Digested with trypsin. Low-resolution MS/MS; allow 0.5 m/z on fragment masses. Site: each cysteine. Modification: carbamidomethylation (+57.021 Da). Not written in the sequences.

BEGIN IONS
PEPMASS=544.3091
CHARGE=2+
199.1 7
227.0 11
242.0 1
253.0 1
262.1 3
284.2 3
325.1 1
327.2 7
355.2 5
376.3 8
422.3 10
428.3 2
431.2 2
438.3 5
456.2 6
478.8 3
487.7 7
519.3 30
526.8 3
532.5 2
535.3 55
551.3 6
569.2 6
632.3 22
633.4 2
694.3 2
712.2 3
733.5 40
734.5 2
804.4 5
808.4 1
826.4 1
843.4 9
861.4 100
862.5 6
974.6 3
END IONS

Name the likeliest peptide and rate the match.
ILGATIE[Methyl]NSR
Reliability: high

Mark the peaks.
- a_2, 199.1
- b_2, 227.0
- y_2, 262.1
- b_3, 284.2
- a_4, 327.2
- b_4, 355.2
- y_3, 376.3
- y_8-H2O^2, 422.3
- y_8^2, 431.2
- b_5-H2O, 438.3
- b_5, 456.2
- y_9^2, 487.7
- y_4, 519.3
- prec-H2O^2, 535.3
- b_6-H2O, 551.3
- b_6, 569.2
- y_5, 632.3
- y_5+i, 633.4
- b_7-H2O, 694.3
- y_6, 733.5
- y_6+i, 734.5
- y_7, 804.4
- b_8-H2O, 808.4
- b_8, 826.4
- y_8-H2O, 843.4
- y_8, 861.4
- y_8+i, 862.5
- y_9, 974.6

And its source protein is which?
Keratin, type I cytoskeletal 19 (KRT19, P08727), residues 141 to 150.

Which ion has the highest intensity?
Identity of m/z 861.4: y_8 - the last 8 residues (GATIENSR), charge 1+.

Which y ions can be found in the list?
y2, y3, y4, y5, y6, y7, y8 and y9.

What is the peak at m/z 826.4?
m/z 826.4 is identified as b_8, representing the first 8 residues (ILGATIEN), charge 1+.